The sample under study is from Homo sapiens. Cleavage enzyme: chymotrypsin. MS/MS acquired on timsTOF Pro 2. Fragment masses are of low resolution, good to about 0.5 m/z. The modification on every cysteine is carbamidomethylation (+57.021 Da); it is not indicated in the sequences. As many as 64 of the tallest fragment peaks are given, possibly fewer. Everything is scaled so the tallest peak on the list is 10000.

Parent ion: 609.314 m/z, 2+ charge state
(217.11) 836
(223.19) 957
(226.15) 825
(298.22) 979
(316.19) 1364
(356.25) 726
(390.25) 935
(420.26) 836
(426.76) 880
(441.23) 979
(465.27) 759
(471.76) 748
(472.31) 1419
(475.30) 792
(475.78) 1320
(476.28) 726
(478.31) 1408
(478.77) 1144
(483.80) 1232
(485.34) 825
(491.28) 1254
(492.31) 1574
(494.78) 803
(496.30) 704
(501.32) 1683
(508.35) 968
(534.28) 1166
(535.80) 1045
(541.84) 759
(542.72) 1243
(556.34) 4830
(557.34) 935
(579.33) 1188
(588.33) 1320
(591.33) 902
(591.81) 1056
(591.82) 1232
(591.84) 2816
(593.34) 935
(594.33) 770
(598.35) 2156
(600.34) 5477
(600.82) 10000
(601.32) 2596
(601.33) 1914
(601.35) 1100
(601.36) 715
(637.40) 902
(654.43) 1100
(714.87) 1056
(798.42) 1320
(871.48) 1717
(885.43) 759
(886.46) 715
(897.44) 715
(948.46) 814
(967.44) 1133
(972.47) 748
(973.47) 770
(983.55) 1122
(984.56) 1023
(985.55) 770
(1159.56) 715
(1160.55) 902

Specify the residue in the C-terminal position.
The residue is arginine (R).

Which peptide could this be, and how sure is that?
RAQLEEASSAR (prob. 0.99)

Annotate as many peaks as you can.
316.19,y3-NH3
356.25,b3
420.26,y4
441.23,a4
491.28,y5
598.35,b5
600.34,precursor-H2O(2+)
798.42,b7
885.43,b8
973.47,y9-NH3